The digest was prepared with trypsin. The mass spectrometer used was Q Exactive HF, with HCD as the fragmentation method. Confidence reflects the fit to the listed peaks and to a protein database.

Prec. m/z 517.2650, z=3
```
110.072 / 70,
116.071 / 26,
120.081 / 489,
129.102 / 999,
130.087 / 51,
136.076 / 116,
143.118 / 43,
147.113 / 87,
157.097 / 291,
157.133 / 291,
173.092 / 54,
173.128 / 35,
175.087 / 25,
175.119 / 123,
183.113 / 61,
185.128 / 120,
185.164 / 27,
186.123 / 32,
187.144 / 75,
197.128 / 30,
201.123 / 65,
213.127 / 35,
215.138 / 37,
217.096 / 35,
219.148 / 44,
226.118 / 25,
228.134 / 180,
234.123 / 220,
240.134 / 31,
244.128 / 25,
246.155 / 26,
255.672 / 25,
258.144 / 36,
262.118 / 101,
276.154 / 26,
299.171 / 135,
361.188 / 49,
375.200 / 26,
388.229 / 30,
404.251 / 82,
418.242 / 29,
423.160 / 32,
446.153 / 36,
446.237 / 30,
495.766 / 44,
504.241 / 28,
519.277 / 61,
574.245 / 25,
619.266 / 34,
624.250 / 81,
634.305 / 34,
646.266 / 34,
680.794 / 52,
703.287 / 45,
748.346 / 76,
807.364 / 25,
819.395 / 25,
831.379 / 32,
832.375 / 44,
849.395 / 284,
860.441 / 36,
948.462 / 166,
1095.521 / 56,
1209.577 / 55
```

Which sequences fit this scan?
GVAINFVTNDDKEK
Conf.: 99%

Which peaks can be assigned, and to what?
147.113 (y1), 276.154 (y2), 404.251 (y3), 519.277 (y4), 634.305 (y5), 748.346 (y6), 849.395 (y7), 948.462 (y8), 1095.521 (y9), 1209.577 (y10), 157.097 (b2), 228.134 (b3), 130.087 (y1-NH3), 258.144 (y2-H2O), 831.379 (y7-H2O), 832.375 (y7-NH3), 129.102 (a2), 157.133 (internal-AI-CO), 173.128 (internal-VT-CO), 183.113 (internal-VT-H2O), 185.128 (internal-AI), 201.123 (internal-VT), 234.123 (internal-NF-CO), 244.128 (internal-DK), 262.118 (internal-NF), 299.171 (internal-AIN), 361.188 (internal-NFV), 375.200 (internal-INF), 446.153 (internal-TNDD), 446.237 (internal-AINF), 120.081 (F immonium)

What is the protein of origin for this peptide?
RNA helicase (PF3D7_1468700, Q8IKF0), residues 360 to 373.